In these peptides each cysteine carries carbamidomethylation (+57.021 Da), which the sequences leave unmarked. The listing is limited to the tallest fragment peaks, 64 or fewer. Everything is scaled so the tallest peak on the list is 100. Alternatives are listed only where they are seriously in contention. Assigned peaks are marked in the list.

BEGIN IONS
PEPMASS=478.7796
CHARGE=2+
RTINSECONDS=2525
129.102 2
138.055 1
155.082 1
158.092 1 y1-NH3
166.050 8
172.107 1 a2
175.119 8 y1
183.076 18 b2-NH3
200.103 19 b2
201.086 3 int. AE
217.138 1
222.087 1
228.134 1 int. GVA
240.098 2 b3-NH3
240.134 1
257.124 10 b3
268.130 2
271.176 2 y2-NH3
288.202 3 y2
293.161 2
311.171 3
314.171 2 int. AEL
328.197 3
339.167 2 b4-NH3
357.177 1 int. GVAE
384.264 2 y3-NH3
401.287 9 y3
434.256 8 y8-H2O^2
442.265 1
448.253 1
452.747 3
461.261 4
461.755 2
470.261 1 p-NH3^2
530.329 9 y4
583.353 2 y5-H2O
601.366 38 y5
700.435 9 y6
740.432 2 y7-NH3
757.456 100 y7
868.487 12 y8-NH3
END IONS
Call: AQGVAELLR (prob. 99%)
Calculated monoisotopic mass: 955.5451 Da
Precursor error: -0.5 ppm
Matched intensity: 88%
Bond coverage: 7 of 8
From protein: Malonyl-CoA-acyl carrier protein transacylase, mitochondrial (MCAT, Q8IVS2)
Position in protein: 32-40
Taxon: Homo sapiens
Observed mass: 955.545 Da

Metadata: Sample species: Homo sapiens. Tandem mass spectra were obtained by HCD.